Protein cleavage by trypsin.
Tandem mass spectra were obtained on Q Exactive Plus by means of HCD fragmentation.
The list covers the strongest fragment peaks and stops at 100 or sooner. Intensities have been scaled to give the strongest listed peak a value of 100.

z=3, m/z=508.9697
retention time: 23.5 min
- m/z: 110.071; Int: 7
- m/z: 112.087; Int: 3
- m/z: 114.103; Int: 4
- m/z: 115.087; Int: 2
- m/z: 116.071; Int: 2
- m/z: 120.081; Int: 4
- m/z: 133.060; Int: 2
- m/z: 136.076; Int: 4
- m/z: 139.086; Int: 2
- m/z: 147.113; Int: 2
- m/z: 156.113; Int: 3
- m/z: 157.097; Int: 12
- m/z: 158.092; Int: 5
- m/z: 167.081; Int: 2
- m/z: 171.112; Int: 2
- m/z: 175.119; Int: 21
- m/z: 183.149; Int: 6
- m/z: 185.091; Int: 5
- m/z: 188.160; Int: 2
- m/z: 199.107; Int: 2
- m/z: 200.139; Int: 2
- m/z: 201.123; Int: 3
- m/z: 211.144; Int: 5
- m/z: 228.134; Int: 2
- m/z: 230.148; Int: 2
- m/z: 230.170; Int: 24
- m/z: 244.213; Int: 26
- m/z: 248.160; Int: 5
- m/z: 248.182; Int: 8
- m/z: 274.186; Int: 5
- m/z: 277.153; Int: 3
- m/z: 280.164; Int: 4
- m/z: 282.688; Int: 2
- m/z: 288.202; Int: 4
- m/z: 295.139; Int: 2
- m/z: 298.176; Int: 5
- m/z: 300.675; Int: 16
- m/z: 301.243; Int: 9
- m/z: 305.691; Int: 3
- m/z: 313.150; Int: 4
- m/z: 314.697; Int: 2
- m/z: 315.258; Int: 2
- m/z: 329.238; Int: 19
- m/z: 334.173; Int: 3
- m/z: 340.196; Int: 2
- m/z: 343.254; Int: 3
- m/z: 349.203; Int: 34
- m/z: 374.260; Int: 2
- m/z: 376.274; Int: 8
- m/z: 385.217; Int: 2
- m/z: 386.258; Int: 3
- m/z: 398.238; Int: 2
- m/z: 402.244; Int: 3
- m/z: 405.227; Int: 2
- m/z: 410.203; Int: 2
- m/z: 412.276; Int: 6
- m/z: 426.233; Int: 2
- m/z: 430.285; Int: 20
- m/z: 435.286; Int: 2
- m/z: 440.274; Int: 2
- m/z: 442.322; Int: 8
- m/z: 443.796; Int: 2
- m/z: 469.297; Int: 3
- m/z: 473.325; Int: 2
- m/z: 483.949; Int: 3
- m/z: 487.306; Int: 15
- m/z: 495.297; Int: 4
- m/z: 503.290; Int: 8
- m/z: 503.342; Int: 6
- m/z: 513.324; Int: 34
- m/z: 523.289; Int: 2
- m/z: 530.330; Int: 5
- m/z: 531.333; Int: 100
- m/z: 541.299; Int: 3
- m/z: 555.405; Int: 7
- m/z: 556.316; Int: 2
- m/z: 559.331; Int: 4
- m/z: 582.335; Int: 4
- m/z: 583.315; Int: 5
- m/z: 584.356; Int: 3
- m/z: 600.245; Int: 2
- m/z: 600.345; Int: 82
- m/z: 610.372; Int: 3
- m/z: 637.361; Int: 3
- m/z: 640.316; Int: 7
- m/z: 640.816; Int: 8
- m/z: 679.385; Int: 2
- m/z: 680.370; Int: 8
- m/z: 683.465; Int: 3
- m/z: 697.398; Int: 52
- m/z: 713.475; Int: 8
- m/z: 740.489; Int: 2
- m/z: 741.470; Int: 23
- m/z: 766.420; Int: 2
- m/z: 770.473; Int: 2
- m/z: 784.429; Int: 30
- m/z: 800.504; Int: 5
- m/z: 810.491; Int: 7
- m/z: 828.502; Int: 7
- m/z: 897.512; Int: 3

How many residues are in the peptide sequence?
Length: 12 residues.

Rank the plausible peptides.
(tmt)-VTTPLSPPTNLR
Probability: 99%

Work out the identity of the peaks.
175.119 is y1 | 288.202 is y2 | 402.244 is y3 | 503.290 is y4 | 600.345 is y5 | 300.675 is y5++ | 697.398 is y6 | 349.203 is y6++ | 784.429 is y7 | 897.512 is y8 | 329.238 is b1 | 430.285 is b2 | 531.333 is b3 | 741.470 is b5 | 828.502 is b6 | 158.092 is y1-NH3 | 385.217 is y3-NH3 | 582.335 is y5-H2O | 583.315 is y5-NH3 | 679.385 is y6-H2O | 680.370 is y6-NH3 | 340.196 is y6-H2O++ | 766.420 is y7-H2O | 412.276 is b2-H2O | 513.324 is b3-H2O | 610.372 is b4-H2O | 810.491 is b6-H2O | 301.243 is a1 | 503.342 is a3 | 713.475 is a5 | 800.504 is a6 | 157.097 is SP-CO internal | 167.081 is SP-H2O internal | 171.112 is TP-CO internal | 183.149 is PL-CO internal | 185.091 is SP internal | 199.107 is TP internal | 200.139 is NL-CO internal | 201.123 is LS internal | 211.144 is PL internal | 228.134 is NL internal | 280.164 is PLS-H2O internal | 295.139 is PTN-H2O internal | 298.176 is PLS internal | 313.150 is PTN internal | 410.203 is PPTN internal | 426.233 is PTNL internal | 523.289 is PPTNL internal | 112.087 is immonium R-NH3 | 230.170 is whole tag

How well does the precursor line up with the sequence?
Theoretical m/z = 508.9698, thus error = -0.1 ppm.

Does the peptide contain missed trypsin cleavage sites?
It has none.